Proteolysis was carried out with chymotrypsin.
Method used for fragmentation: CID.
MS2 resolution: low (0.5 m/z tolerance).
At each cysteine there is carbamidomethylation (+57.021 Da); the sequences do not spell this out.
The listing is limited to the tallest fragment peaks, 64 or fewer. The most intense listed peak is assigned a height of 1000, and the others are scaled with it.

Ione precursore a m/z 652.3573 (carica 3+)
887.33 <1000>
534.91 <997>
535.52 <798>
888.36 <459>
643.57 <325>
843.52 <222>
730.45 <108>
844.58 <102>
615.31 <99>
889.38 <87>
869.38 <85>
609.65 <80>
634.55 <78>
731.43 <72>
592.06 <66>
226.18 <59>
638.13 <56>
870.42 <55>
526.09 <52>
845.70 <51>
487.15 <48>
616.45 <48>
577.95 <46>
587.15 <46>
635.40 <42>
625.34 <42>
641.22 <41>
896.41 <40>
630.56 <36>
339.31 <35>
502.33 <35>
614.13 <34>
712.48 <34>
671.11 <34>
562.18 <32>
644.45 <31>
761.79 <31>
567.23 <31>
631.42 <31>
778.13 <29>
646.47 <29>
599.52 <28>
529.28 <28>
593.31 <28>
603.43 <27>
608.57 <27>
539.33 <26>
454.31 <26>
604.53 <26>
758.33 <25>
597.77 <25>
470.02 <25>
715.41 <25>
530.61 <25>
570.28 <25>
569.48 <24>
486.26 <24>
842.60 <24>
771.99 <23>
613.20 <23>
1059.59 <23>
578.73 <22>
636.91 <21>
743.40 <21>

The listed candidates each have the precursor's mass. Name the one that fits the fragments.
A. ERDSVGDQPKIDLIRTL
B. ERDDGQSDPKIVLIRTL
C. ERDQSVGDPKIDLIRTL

C = ERDQSVGDPKIDLIRTL. Matched ions (b and y): 12 for A, 4 for B and 14 for C.

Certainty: confident, 99%
Annotation:
mz,ion
502.33,y4
529.28,b4
534.91,y9²⁺
609.65,y16³⁺
615.31,y5
616.45,y5 13C
715.41,b6
730.45,y6
778.13,y14²⁺
843.52,y7
844.58,y7 13C
869.38,b8-H2O
870.42,b8-H2O 13C
887.33,b8
888.36,b8 13C